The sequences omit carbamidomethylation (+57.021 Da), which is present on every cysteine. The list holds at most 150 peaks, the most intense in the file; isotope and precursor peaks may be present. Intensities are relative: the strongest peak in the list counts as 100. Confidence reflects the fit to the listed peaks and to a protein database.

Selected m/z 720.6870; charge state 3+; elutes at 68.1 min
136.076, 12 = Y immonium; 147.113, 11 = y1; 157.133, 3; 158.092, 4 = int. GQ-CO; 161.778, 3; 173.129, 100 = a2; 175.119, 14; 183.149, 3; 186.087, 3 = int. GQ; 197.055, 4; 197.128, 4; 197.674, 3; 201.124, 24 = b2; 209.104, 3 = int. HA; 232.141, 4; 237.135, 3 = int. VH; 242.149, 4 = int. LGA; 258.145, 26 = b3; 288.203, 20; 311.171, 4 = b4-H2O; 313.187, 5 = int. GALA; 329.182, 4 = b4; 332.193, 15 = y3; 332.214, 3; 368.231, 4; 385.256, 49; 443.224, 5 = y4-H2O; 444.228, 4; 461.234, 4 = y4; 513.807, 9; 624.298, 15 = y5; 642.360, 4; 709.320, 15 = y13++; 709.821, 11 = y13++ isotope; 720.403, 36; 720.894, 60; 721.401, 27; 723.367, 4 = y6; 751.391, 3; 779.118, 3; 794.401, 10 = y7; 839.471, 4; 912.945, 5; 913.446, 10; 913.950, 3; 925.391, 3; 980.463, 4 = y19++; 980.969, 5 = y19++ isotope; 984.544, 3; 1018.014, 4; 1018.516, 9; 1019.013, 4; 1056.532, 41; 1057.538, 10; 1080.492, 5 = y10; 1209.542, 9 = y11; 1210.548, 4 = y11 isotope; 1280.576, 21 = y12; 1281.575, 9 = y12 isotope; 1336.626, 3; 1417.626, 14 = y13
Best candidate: SLGALAMVHAENGDAVYEGQK [99%]
Modifications: none
Chemical formula: C92H146N26O32S
Theoretical neutral mass: 2159.0317 Da
Neutral mass: 2159.039 Da

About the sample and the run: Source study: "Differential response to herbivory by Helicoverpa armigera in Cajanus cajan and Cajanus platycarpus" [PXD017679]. Sample from Cajanus cajan. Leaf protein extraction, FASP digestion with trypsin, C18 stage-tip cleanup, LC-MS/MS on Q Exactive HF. Conditions of this sample: material: leaf. Digested with trypsin. MS/MS acquired on Q Exactive HF.